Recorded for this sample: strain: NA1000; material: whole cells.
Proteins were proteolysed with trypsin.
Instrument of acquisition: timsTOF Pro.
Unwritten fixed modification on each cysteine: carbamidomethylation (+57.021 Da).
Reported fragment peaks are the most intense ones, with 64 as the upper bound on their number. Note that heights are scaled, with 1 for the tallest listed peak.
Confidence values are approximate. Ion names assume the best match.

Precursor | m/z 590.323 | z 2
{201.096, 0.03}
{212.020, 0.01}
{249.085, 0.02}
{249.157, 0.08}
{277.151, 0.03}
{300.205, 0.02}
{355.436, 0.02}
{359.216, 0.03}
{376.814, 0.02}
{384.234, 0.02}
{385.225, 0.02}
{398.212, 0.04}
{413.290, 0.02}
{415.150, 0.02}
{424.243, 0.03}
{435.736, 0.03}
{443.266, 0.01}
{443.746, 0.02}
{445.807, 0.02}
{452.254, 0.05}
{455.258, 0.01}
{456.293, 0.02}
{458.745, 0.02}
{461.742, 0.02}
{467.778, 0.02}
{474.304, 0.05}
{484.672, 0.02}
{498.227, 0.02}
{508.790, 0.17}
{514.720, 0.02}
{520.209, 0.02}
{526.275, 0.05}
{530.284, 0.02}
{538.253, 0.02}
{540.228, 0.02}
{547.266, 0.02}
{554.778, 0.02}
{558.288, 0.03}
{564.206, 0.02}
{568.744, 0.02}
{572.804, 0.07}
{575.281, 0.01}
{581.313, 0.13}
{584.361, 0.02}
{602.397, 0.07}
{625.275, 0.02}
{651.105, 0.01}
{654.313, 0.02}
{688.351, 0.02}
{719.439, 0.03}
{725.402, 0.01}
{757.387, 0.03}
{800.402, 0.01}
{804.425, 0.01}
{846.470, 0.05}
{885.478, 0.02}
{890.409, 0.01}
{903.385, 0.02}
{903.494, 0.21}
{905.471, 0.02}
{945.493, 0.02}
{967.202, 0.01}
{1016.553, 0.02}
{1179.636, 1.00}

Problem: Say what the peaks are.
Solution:
mz,ion
474.304,y5
602.397,y6 +K
359.216,y7^2+ +D
846.470,y8 +E
903.494,y9 +G
452.254,y9^2+
508.790,y10^2+ +I
277.151,b2 +YI
905.471,b8
885.478,y9-H2O
249.157,a2
581.313,prec-H2O^2+
1179.636,prec

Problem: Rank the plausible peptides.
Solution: YIGEDKKAGAK
Probability: 99%
Other candidates: none

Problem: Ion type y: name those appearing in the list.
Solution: y5, y6, y7, y8, y9 and y10.

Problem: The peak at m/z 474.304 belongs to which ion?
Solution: m/z 474.304 is labelled y5, which refers to the last 5 residues (KAGAK), charge 1+.